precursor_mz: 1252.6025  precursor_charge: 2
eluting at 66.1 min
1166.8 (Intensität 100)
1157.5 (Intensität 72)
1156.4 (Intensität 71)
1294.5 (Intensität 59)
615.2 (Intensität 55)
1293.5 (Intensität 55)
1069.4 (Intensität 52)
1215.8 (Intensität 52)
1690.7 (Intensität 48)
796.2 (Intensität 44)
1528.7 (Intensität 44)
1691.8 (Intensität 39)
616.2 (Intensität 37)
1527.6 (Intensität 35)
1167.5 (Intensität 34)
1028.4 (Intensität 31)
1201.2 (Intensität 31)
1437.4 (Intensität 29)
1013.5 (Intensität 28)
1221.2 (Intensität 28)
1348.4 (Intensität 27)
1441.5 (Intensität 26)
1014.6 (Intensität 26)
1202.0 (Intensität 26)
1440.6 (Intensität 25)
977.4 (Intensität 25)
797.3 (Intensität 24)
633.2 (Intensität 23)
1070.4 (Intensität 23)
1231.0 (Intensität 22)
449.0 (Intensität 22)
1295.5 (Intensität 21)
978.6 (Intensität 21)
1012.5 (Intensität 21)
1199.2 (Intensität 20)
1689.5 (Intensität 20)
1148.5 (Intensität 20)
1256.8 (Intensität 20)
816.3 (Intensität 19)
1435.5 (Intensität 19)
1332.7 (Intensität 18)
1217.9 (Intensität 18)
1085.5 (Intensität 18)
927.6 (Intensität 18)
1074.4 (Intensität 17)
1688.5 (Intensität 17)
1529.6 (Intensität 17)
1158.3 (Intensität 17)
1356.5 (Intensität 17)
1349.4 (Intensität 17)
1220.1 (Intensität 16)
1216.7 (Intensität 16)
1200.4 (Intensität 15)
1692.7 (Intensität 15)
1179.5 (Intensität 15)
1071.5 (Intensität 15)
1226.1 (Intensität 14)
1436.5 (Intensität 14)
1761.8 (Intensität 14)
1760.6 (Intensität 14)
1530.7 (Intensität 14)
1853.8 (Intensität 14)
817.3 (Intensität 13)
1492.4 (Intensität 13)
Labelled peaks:
y(5)	616.2
y(7) +AE	816.3
y(9) +PV	1012.5
y(10) +G	1069.4
y(11) +S	1156.4
y(12) +H	1293.5
y(13) +F	1440.6
y(14) +S	1527.6
y(15) +Y	1690.7
y(16) +Y	1853.8
y(18)(2+) +TT	1028.4
y(20)(2+) +YL	1166.8
b(3) +(cam)-DYL	449.0
b(10)	1348.4
b(11) +S	1435.5
b(12) +G	1492.4
b(14) +PV	1688.5
b(20)(2+)	1179.5
b(5)-H2O	633.2
b(6)-H2O	796.2
b(6)-H2O+i	797.3
y(7)+i	817.3
y(10)+i	1070.4
b(10)+i	1349.4
b(11)+i	1436.5
y(13)+i	1441.5
b(14)+i	1689.5
y(15)+i	1691.8
Putative peptide: (cam)-DYLTTYYSFHSGPVAEQEIVK (low); alternatively D(cam)YLTTYYSFHSGPVAEQEIVK (very low)
The fragments leave the site open.
Precursor neutral mass: 2503.190 Da

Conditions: Digestion was done with trypsin. Fragmentation type: CID. Fragment m/z values are accurate only to about 0.5.